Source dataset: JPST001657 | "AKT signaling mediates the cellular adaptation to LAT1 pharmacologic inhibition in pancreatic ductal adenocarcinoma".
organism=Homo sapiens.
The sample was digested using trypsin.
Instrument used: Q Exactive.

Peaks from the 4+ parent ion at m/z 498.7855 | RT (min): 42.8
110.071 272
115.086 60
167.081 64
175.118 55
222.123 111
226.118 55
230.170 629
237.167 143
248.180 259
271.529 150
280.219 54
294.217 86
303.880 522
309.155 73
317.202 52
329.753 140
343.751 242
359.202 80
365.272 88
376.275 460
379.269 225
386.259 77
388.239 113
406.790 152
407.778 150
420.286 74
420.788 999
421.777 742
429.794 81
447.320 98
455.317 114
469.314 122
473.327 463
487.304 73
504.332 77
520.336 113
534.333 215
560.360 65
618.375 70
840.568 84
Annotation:
mz,ion
230.170,cleaved tag
294.217,b1²⁺
309.155,internal PPN
343.751,b2²⁺
376.275,y1
379.269,b3²⁺
420.788,b4-H3PO4²⁺
469.314,b5-H3PO4²⁺
487.304,y2-NH3
504.332,y2
618.375,y3
840.568,b4-H3PO4
Peptide: (tmt)-K(tmt)VAT(ph)PPNQNQK(tmt) (0.99)
Intensity explained: 41%; Species: Homo sapiens; Stretches of unproven order: T4-Q8